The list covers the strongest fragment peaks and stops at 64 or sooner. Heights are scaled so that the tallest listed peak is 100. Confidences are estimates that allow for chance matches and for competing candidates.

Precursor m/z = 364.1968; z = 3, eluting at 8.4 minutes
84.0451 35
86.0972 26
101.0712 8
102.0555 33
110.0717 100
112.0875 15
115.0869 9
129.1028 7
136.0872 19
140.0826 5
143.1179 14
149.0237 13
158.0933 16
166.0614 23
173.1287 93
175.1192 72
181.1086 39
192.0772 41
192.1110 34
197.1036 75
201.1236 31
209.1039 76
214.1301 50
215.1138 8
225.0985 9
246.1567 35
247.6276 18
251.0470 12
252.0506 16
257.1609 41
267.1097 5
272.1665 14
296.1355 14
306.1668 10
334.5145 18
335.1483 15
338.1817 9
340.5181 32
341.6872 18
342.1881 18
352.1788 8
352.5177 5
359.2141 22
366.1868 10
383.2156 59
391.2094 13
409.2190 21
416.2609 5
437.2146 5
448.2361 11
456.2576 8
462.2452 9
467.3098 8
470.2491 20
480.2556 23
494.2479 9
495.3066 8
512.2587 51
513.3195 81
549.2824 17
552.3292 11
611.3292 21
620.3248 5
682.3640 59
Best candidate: AHSIAVEHAR 99%
Formula: C46H75N17O14
Calculated mass: 1089.5679 Da
Precursor mass error: +0.6 ppm
Share of listed intensity explained: 67%
Bonds covered: 9 of 9
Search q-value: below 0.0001
Source protein: Medium-chain Acyl-CoA dehydrogenase (FRAAL4769, Q0RGH7)
Residues: 267-276
Taxon: Frankia alni
Residues whose order the peaks leave open: none
Fragment annotation:
84.0451 35 E-H2O immonium
86.0972 26 L/I immonium
101.0712 8 ?
102.0555 33 E immonium
110.0717 100 H immonium
112.0875 15 R-NH3 immonium
115.0869 9 ?
129.1028 7 ?
136.0872 19 ?
140.0826 5 ?
143.1179 14 ?
149.0237 13 ?
158.0933 16 y1-NH3
166.0614 23 ?
173.1287 93 SI-CO internal
175.1192 72 y1
181.1086 39 a2
192.0772 41 ?
192.1110 34 y3(2+)
197.1036 75 HS-CO internal
201.1236 31 SI internal
209.1039 76 b2
214.1301 50 ?
215.1138 8 ?
225.0985 9 HS internal
246.1567 35 y2
247.6276 18 y4-H2O(2+)
251.0470 12 ?
252.0506 16 ?
257.1609 41 ?
267.1097 5 EH internal
272.1665 14 ?
296.1355 14 b3
306.1668 10 y5(2+)
334.5145 18 ?
335.1483 15 ?
338.1817 9 HSI internal
340.5181 32 y9(3+)
341.6872 18 y6(2+)
342.1881 18 ?
352.1788 8 ?
352.5177 5 ?
359.2141 22 ?
366.1868 10 y3-NH3
383.2156 59 y3
391.2094 13 b4-H2O
409.2190 21 b4
416.2609 5 ?
437.2146 5 AVEH internal
448.2361 11 ?
456.2576 8 ?
462.2452 9 b5-H2O
467.3098 8 ?
470.2491 20 ?
480.2556 23 b5
494.2479 9 y4-H2O
495.3066 8 ?
512.2587 51 y4
513.3195 81 ?
549.2824 17 ?
552.3292 11 ?
611.3292 21 y5
620.3248 5 ?
682.3640 59 y6

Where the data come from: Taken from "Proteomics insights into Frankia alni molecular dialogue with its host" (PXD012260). The sample was sourced from Frankia alni ACN14a. Sample details: strain: ACN14a. Proteolysis: trypsin. The instrument in this experiment was Q Exactive.